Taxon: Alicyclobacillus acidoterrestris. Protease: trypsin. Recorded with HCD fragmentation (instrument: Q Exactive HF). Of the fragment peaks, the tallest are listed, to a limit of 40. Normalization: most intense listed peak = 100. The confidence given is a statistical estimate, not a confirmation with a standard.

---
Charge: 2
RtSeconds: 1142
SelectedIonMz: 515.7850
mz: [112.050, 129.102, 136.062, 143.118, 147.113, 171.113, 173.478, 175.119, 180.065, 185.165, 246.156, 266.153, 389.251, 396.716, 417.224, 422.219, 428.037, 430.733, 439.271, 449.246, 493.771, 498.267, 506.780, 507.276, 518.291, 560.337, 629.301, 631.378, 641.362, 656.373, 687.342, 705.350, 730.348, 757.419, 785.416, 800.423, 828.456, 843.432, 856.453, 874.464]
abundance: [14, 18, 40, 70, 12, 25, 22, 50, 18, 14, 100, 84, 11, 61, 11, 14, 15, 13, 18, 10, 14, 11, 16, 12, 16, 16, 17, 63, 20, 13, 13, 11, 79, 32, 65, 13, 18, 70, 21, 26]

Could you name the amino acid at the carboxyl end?
R (arginine).

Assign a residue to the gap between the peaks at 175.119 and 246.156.
Gap: 71.037 | Match: alanine (A) | Residue mass: 71.037

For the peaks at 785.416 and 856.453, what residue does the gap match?
Gap 71.037: alanine (A), residue mass 71.037.

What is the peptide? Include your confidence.
GILTDREAR
Confidence in the match: very strong
Competing matches: none found

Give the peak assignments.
[(143.118, "a2"), (171.113, "b2"), (175.119, "y1"), (246.156, "y2"), (266.153, "y4²⁺"), (422.219, "y7-NH3²⁺"), (430.733, "y7²⁺"), (506.780, "precursor-H2O²⁺"), (507.276, "precursor-NH3²⁺"), (629.301, "y5-NH3"), (656.373, "b6"), (730.348, "y6-NH3"), (757.419, "a7"), (785.416, "b7"), (828.456, "a8"), (843.432, "y7-NH3"), (856.453, "b8")]

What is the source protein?
Small ribosomal subunit protein uS8 (rpsH, T0BPB2), residues 111 to 119.

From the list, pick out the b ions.
b2, b6, b7 and b8.

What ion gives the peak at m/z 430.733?
Peak at m/z 430.733, assigned y7²⁺: the last 7 residues (LTDREAR), charge 2+.

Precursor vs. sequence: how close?
Expected m/z 515.7856; deviation -1.2 ppm.